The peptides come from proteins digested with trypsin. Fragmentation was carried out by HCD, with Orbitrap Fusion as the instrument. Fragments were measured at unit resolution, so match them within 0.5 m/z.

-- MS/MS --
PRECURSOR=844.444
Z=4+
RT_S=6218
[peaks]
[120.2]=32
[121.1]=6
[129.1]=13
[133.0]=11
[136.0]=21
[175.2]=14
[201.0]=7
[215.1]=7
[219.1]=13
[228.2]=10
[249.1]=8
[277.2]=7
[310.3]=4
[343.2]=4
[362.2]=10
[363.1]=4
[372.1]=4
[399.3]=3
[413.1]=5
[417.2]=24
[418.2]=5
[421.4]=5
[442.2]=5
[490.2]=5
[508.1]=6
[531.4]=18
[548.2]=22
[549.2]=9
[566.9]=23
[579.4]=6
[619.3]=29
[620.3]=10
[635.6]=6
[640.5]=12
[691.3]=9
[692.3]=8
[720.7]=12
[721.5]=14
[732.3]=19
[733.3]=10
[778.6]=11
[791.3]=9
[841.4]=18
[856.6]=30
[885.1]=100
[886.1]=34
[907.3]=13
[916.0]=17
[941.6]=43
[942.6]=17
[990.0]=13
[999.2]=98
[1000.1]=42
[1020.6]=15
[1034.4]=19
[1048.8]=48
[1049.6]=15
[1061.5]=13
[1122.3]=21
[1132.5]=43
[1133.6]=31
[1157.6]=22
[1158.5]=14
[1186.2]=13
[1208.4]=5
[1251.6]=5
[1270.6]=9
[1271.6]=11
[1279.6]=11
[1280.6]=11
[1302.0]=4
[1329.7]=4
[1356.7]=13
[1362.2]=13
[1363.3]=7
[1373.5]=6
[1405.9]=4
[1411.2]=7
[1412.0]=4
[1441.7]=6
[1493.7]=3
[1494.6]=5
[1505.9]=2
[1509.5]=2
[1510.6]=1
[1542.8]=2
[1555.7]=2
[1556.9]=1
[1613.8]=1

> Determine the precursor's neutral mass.
From (m/z − 1.00728) × 4 we get 3373.747 Da.

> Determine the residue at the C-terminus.
Arginine, i.e. R.

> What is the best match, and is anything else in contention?
GIVKNLTDYGAFVDLGGVDGLLHITDMAWKR
ID confidence: 98%

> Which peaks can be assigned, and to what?
120.2 = Imm-F, 136.0 = Imm-Y, 175.2 = y1, 421.4 = b8++, 531.4 = b10++, 566.9 = b11++, 579.4 = y9++, 640.5 = b12++, 691.3 = y5, 778.6 = y13++, 791.3 = y22+++, 841.4 = b8, 856.6 = y15++, 885.1 = y16++, 907.3 = y7, 941.6 = y17++, 990.0 = y18-H2O++, 999.2 = y18++, 1020.6 = y8, 1048.8 = y19++, 1061.5 = b10, 1122.3 = y20++, 1132.5 = b11, 1133.6 = b11 iso1, 1157.6 = y9, 1158.5 = y9 iso1, 1186.2 = y22++, 1251.6 = a12, 1270.6 = y10, 1279.6 = b12, 1493.7 = b14, 1555.7 = y13, 1556.9 = y13 iso1